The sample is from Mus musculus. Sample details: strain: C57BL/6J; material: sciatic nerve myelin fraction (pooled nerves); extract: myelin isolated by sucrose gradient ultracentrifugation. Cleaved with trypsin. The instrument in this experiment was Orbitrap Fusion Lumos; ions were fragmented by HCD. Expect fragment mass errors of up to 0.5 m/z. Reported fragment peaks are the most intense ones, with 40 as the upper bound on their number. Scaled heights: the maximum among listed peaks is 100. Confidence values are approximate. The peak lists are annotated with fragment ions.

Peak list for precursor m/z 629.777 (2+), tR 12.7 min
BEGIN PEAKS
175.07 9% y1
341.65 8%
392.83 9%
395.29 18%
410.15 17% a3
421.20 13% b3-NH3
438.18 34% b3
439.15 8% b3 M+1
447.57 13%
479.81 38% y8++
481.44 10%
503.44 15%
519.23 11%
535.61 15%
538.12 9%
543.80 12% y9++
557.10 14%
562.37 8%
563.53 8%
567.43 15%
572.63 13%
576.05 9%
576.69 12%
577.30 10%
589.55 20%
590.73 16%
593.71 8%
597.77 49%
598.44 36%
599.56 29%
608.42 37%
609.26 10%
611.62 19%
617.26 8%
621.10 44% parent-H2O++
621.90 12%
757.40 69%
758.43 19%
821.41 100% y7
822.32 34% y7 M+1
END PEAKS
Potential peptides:
* [+43.0058]-EQHPDM[+15.9949]SVTR 80%
* another sequence or form 20%
Observed mass: 1257.539 Da